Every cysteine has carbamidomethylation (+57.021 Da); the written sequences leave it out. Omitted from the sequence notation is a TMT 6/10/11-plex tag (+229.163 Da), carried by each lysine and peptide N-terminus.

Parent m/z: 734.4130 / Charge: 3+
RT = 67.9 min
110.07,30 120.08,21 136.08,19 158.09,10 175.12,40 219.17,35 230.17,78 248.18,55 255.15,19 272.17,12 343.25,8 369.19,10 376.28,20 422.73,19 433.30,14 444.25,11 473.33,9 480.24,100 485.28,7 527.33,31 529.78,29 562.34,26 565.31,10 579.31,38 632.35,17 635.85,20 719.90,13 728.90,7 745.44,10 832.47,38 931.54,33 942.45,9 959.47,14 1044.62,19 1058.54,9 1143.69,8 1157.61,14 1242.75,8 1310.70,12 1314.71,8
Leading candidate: SRQQDDVVIVSIFVNPR
Estimated confidence: confident
Next best: none
Mods: only the fixed ones
Elemental formula: C94[13C]4H162N27[15N]O29
Error: +0.2 ppm
Matched intensity: 68%
Bonds covered: 11 of 16
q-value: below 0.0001
Protein match: Bifunctional pantoate ligase/cytidylate kinase (panC/cmk, Q31P38)
Protein positions: 41-57
Organism: Synechococcus elongatus
Residues whose order the peaks leave open: S1-D5, V14-N15
Explained peaks: b6++ 480.24, tag ion 230.17, y1+ 175.12, b8++ 579.31, y7+ 832.47, y8+ 931.54, b7++ 529.78, imm. F 120.08, b9++ 635.85, y9+ 1044.62, y2-NH3+ 255.15, b5++ 422.73, y5+ 632.35, b6+ 959.47, b8+ 1157.61, b11-H2O++ 719.90, y2+ 272.17, y6+ 745.44, y3-NH3+ 369.19, y1-NH3+ 158.09, b6-NH3+ 942.45, b7+ 1058.54, y10+ 1143.69, y11+ 1242.75, y4+ 485.28, b11++ 728.90

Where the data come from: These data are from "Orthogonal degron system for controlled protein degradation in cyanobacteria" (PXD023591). The sample comes from Synechococcus elongatus PCC 7942 = FACHB-805. For digestion, trypsin was used.